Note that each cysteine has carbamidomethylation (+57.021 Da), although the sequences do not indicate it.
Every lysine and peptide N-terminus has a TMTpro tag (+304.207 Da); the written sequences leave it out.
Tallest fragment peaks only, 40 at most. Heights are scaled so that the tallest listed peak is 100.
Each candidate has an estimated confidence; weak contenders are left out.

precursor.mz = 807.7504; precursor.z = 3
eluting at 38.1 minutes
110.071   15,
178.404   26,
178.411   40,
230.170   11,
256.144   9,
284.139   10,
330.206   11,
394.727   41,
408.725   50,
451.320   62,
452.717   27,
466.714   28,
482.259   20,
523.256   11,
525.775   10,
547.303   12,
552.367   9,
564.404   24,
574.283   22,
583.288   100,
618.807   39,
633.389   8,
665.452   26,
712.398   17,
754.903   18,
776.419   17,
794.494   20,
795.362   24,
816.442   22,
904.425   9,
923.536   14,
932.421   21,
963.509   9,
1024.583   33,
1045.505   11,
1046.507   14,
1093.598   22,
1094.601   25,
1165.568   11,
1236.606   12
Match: SGCEGHLPWPNGICTK 0.90
Chemical formula: C93[13C]14H167N25[15N]4O30S2
Theoretical neutral mass: 2420.2226 Da
Error: +2.8 ppm
Matched intensity: 31%
Cleavages seen: 7 of 15
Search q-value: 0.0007
Ions assigned:
immonium H: 110.07
y1: 451.32
b6++: 466.71
b7++: 523.26
y7++: 547.30
y2: 552.37
y3: 712.40
b5: 795.36
a6: 904.43
b6: 932.42
b7: 1045.51
b7 M+1: 1046.51
y7: 1093.60
y7 M+1: 1094.60

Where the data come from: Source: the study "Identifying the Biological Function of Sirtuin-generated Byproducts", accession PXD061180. The biological material was derived from Homo sapiens. Sample details: strain: HCT116; material: cell lysate; extract: soluble fraction after 48-58 °C heat gradient; multiplexed treatments: water control, O-acetyl-ADP-ribose, ADP-ribose, nicotinamide, NAD, AMP (1 mM each). The peptides result from digestion with trypsin. Acquired on Orbitrap Fusion Lumos with HCD.